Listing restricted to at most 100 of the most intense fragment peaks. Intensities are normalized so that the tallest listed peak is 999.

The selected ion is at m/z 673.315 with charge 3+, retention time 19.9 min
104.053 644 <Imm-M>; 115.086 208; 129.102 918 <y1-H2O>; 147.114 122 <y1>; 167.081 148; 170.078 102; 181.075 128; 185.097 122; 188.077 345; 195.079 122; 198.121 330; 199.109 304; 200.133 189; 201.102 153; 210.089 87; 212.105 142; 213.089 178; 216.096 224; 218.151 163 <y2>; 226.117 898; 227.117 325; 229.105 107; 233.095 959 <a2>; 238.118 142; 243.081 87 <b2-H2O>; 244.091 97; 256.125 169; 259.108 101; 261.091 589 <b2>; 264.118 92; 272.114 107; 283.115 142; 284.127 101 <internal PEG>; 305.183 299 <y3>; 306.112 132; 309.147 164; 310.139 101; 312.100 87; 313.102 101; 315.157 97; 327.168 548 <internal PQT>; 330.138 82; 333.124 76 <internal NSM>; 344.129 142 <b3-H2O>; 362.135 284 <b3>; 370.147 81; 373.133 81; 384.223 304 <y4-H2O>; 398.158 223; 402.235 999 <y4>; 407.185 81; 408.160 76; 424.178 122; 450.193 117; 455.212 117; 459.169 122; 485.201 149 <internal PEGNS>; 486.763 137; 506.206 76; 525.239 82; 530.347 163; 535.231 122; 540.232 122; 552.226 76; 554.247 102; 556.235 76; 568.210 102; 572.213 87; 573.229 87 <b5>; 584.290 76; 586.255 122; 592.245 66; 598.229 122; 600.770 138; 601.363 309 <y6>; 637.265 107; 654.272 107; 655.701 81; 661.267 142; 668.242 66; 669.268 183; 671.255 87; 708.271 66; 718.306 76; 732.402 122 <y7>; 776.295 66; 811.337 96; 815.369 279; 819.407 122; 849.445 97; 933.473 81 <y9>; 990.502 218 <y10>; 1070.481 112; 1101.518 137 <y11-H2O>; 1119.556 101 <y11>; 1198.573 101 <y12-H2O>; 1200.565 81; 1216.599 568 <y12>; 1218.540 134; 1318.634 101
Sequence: METNPQTPEGNSMAKPSAK, 99%
Chemical formula: C82H136N24O31S2
Theoretical neutral mass: 2016.9245 Da
Protein: Cytochrome bc1 complex cytochrome c subunit (cgR_2073, A0AB72VC82)
Precursor neutral mass: 2016.923 Da
Residues the ladder does not order: M1-E2, N4-P5, Q6-T7, N11-S12, A14-K15

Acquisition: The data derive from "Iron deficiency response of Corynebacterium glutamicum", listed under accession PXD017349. Sample organism: Corynebacterium glutamicum ATCC 13032. Conditions of this sample: strain: ATCC 13032; genotype: wild type; material: cells; medium: glucose minimal medium; time: late exponential phase; treatment: regular iron; dose: 36 µM iron. Protease: trypsin. Source instrument: TripleTOF 6600.